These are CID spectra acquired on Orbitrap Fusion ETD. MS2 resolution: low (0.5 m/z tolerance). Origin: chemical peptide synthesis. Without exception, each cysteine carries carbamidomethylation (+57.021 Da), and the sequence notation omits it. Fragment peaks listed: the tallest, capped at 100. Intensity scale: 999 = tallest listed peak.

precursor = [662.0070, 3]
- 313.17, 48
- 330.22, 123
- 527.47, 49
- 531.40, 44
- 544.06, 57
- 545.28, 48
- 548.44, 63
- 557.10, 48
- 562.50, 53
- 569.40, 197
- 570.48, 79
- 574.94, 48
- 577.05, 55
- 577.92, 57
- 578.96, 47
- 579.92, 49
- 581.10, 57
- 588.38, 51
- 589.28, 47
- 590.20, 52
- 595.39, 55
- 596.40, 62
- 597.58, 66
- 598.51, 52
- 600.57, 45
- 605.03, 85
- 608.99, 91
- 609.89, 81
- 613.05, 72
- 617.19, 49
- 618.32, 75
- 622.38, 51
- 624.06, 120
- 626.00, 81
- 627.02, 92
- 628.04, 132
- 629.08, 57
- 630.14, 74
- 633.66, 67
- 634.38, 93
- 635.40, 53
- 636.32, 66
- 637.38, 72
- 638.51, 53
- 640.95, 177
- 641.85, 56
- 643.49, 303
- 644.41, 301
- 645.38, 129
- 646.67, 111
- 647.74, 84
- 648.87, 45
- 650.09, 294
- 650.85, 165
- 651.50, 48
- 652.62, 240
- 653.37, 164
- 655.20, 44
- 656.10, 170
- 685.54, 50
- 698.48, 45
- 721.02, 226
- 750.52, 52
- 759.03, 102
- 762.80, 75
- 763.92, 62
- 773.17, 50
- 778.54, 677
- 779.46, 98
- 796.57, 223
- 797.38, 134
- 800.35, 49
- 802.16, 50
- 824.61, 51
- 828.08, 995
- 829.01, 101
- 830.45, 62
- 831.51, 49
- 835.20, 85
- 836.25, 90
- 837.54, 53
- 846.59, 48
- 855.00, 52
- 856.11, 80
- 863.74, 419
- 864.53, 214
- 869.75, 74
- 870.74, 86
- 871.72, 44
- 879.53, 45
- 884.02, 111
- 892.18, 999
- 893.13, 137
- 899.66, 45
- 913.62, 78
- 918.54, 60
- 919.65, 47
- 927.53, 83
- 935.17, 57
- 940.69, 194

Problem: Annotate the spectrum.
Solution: y4 (548.44); y7 +GPQ (830.45); y11²⁺ (628.04); y12²⁺ +W (721.02); y13²⁺ +D (778.54); y14²⁺ +V (828.08); y15²⁺ +A (863.74); y16²⁺ +G (892.18); b4 (330.22); precursor-H2O³⁺ (656.10)

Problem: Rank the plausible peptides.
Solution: NSGAVDWTVHSGPQLLFR
Match probability: 0.98

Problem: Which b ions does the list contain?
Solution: b4.

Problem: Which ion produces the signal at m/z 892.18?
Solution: Identity of m/z 892.18: y16²⁺ - the last 16 residues (GAVDWTVHSGPQLLFR), charge 2+.